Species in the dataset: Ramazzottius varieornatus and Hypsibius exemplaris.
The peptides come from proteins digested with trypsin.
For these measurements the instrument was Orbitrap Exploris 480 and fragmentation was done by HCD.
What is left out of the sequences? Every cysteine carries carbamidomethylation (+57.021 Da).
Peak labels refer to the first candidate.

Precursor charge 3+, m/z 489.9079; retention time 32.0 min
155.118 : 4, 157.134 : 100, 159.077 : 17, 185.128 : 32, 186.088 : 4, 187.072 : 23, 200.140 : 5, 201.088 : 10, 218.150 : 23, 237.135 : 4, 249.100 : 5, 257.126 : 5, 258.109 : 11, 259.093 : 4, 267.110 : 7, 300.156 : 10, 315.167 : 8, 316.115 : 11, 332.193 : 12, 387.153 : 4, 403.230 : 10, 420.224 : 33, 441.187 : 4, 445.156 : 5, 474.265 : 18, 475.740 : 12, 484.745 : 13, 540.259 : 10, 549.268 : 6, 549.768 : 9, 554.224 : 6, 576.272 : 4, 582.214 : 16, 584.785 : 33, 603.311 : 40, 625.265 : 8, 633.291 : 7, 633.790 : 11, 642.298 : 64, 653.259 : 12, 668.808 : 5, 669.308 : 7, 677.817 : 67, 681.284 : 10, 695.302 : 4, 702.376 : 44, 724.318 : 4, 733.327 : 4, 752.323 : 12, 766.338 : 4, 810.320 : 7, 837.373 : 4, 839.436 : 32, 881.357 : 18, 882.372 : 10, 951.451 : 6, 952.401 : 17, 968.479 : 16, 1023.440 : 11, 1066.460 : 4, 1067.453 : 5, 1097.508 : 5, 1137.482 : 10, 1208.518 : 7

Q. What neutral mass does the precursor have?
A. Taking the proton mass 1.00728 off the m/z and then multiplying by 3 gives 1466.702 Da.

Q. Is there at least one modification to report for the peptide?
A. Nope.

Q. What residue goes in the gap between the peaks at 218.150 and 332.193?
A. Gap 114.043: asparagine (N), residue mass 114.043.

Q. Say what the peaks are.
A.
- a2+, 157.13
- y13++, 677.82
- y12++, 642.30
- y7+, 702.38
- y6+, 603.31
- y8++, 420.22
- y11++, 584.79
- y8+, 839.44
- b2+, 185.13
- int(AD), 187.07
- y2+, 218.15
- y5+, 474.27
- int(AD-CO), 159.08
- y9+, 968.48
- y9++, 484.75
- y3+, 332.19
- y9-H2O++, 475.74
- int(DAE), 316.12
- int(ADA), 258.11
- y12-NH3++, 633.79
- y10-H2O++, 540.26
- y4+, 403.23
- b3+, 300.16
- int(AE), 201.09
- y3-NH3+, 315.17
- int(EH), 267.11
- y13-NH3++, 669.31
- y12-H2O++, 633.29
- y10++, 549.27
- y9-NH3+, 951.45
- int(EH-H2O), 249.10
- int(DAEE), 445.16
- y13-H2O++, 668.81
- y2-H2O+, 200.14
- int(AAN), 257.13
- int(EE), 259.09
- y11-NH3++, 576.27
- b7+, 766.34
- int(AN), 186.09
- int(HV), 237.14
- int(ADAE), 387.15

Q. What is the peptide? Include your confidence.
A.
  LADAEEHVEAANAK: confident, 99%

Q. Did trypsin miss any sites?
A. No site was missed.

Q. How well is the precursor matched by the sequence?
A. The m/z calculates to 489.9073, so the error is +1.2 ppm.

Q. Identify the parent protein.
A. Myosin heavy chain, muscle (BV898_01897, A0A1W0X9Z6, Hypsibius exemplaris), residues 1399 to 1412 (not unique: other genes encoding it, 1).

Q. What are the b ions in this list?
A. b2, b3 and b7.